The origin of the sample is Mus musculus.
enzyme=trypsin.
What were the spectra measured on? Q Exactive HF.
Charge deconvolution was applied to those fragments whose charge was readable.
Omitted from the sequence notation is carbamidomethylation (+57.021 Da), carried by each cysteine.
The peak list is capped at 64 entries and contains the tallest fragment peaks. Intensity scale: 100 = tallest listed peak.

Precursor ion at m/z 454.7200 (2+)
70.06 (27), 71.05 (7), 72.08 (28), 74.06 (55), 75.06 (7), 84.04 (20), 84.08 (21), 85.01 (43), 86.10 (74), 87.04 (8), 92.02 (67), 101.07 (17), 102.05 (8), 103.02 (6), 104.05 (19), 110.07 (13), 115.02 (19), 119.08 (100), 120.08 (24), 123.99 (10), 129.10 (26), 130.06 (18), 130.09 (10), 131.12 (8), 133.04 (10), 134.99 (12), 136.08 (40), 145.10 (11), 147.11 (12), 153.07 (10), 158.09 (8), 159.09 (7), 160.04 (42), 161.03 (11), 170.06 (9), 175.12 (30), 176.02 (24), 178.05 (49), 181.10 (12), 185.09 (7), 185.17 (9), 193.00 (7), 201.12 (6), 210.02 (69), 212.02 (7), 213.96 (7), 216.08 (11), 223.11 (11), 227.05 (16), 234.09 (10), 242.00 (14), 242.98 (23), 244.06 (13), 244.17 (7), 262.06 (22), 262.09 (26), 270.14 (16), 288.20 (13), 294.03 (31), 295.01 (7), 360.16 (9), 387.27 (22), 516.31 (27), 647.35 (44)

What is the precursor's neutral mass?
907.425 Da [(m/z − 1.00728) × 2].

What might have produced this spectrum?
TCMEVLR - confident, 98%

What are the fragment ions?
y1 at 175.12 | y2 at 288.20 | y3 at 387.27 | y4 at 516.31 | y5 at 647.35 | b2 at 262.09 | y1-NH3 at 158.09 | a1 at 74.06 | a2 at 234.09 | internal MEV at 360.16 | imm V at 72.08 | imm E-H2O at 84.04 | imm L/I at 86.10 | imm E at 102.05 | imm M at 104.05 | imm C(cam) at 133.04